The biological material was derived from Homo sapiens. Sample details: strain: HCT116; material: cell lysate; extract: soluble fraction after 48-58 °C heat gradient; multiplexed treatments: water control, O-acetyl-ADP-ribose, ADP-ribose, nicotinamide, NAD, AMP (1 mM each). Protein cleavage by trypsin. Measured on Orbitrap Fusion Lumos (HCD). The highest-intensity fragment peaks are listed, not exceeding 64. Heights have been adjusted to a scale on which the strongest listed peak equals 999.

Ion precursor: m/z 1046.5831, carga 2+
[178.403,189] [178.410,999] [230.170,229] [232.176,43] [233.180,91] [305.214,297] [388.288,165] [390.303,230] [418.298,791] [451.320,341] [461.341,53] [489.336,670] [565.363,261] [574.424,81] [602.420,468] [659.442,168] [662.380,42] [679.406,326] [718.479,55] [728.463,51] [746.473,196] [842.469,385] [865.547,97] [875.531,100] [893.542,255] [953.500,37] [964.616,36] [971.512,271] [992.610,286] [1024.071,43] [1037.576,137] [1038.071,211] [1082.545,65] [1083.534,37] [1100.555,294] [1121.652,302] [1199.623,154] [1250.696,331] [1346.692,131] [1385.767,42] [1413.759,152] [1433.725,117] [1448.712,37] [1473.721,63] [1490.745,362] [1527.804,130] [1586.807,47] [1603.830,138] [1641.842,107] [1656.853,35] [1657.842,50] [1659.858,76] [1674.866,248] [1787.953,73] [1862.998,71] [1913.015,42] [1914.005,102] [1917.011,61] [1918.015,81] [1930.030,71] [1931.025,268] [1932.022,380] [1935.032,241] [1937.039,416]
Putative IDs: {"[TMTpro]-LALGSFVEEYNNK[TMTpro]": "secure"}
Mods: a TMTpro tag on the N-terminus and a TMTpro tag on K13
Precursor error: +0.9 ppm
Intensity explained: 70%
Species: Homo sapiens
Measured neutral mass: 2091.152 Da
Order not shown by the fragments: none
Fragment annotation: tag ion = 305.214; a1 = 390.303; b1 = 418.298; y1 = 451.320; a2 = 461.341; b2 = 489.336; y2 = 565.363; a3 = 574.424; b3 = 602.420; b4 = 659.442; y3-NH3 = 662.380; y3 = 679.406; a5 = 718.479; b5-H2O = 728.463; b5 = 746.473; y4 = 842.469; a6 = 865.547; b6-H2O = 875.531; b6 = 893.542; y5-H2O = 953.500; a7 = 964.616; y5 = 971.512; b7 = 992.610; prec-H2O²⁺ = 1037.576; prec-NH3²⁺ = 1038.071; y6-H2O = 1082.545; y6-NH3 = 1083.534; y6 = 1100.555; b8 = 1121.652; y7 = 1199.623; b9 = 1250.696; y8 = 1346.692; a10 = 1385.767; b10 = 1413.759; y9 = 1433.725; y10-NH3 = 1473.721; y10 = 1490.745; b11 = 1527.804; y11-NH3 = 1586.807; y11 = 1603.830; b12 = 1641.842; y12-H2O = 1656.853; y12-NH3 = 1657.842; y12 = 1674.866